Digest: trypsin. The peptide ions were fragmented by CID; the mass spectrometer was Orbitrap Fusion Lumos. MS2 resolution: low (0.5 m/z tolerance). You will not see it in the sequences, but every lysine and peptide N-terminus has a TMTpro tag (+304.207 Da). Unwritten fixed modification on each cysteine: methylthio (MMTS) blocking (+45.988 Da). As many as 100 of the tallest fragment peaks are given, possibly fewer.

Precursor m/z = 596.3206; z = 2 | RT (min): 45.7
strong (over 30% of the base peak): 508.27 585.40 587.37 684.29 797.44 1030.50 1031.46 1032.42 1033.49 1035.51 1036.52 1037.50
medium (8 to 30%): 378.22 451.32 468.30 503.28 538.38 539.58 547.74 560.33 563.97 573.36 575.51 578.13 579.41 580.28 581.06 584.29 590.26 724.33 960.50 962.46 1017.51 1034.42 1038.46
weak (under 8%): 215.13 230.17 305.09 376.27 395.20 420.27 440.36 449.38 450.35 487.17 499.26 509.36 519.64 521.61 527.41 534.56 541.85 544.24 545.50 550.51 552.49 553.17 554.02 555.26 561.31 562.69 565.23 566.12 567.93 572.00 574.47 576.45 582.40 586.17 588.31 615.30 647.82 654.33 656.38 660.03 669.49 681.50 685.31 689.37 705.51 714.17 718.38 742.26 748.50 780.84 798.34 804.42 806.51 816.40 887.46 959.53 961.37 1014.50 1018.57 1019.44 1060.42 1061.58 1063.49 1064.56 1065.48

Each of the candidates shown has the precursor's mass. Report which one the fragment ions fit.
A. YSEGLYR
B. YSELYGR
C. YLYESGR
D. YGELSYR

Answer: B (YSELYGR).

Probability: 0.95
Ions assigned: y3 at 395.20 | y4 at 508.27 | y6 at 724.33 | b1 at 468.30 | b2 at 555.26 | b3 at 684.29 | b4 at 797.44 | b5 at 960.50 | b6 at 1017.51 | y2-NH3 at 215.13 | y3-NH3 at 378.22 | a1 at 440.36 | a2 at 527.41 | a3 at 656.38 | parent-H2O 2+ at 587.37 | y4 iso1 at 509.36 | b3 iso1 at 685.31 | b4 iso1 at 798.34 | b5 iso1 at 961.37 | b6 iso1 at 1018.57